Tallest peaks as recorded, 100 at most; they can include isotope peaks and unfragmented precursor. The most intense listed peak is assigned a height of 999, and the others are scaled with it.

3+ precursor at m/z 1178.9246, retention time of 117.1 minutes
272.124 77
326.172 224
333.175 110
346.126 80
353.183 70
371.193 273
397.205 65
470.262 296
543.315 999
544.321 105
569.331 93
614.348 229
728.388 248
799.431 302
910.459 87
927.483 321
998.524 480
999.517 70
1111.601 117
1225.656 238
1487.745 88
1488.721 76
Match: VVDGVVTEQIDYLTASEEVDFNIAQANAPLDAK
Conf.: probable, 90%
Formula: C155H244N38O56
Theoretical neutral mass: 3533.7413 Da
Matched intensity: 95%
Backbone bonds with an ion: 13 of 32
Order not fixed by the main ion series: V1-G4, T7-E8, I10-V19, D20-F21, A24-A26, P29-L30, D31-K33
Labelled peaks: 543.315 [y5], 998.524 [y10], 927.483 [b9], 799.431 [b8], 470.262 [b5], 371.193 [b4], 728.388 [y7], 1225.656 [y12], 614.348 [y6], 326.172 [int PLD], 1111.601 [y11], 333.175 [y3], 544.321 [y5 isotope], 569.331 [b6], 1487.745 [y14], 910.459 [b9-NH3], 346.126 [int SEE], 272.124 [int VDG], 353.183 [b4-H2O]

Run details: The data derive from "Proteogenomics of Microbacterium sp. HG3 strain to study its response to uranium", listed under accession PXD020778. The sample material stems from Microbacterium sp. Experimental condition: strain: HG3. Proteins were subjected to digestion with trypsin. Instrument = Q Exactive HF.